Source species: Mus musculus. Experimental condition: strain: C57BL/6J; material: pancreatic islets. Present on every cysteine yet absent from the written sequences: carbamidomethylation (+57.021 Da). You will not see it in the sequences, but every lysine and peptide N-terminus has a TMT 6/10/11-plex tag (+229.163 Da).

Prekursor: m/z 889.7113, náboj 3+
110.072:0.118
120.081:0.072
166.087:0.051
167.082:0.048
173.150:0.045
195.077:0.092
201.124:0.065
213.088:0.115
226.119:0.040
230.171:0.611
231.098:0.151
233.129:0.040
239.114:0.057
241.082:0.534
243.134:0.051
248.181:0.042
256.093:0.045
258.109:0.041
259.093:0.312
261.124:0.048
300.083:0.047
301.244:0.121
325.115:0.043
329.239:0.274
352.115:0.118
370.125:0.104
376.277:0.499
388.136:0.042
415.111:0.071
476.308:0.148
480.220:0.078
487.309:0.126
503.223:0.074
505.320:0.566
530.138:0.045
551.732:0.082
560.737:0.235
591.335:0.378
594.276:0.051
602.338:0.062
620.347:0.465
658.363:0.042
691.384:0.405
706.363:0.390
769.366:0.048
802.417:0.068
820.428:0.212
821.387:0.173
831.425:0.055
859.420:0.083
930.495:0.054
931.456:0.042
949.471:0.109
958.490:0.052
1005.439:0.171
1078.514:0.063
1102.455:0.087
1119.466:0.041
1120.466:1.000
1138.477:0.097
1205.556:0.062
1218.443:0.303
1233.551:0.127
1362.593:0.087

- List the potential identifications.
  VFDDDS(+79.97)DDIEEEEEADEK
Est. probability: 0.99

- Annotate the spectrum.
    120.081 imm. F
  230.171 whole tag
  231.098 int(EE-28)
  241.082 int(EE-18)
  243.134 int(IE)
  259.093 int(EE)
  301.244 a1
  329.239 b1
  370.125 int(EEE-18)
  376.277 y1
  388.136 int(EEE)
  476.308 b2
  487.309 y2-18
  505.320 y2
  591.335 b3
  602.338 y3-18
  620.347 y3
  691.384 y4
  706.363 b4
  802.417 y5-18
  820.428 y5
  821.387 b5
  931.456 y6-18
  949.471 y6
  1005.439 b7-98
  1078.514 y7
  1120.466 b8-98
  1218.443 b8
  1233.551 b9-98
  1362.593 b10-98

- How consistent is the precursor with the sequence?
  The calculated m/z equals 889.7089; accordingly, the error equals +2.7 ppm.

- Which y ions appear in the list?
  y1, y2, y3, y4, y5, y6 and y7.

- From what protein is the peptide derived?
  17S U2 SnRNP complex component HTATSF1 (Htatsf1, Q8BGC0), residues 640 to 657.

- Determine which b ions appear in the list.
  b1, b2, b3, b4, b5 and b8.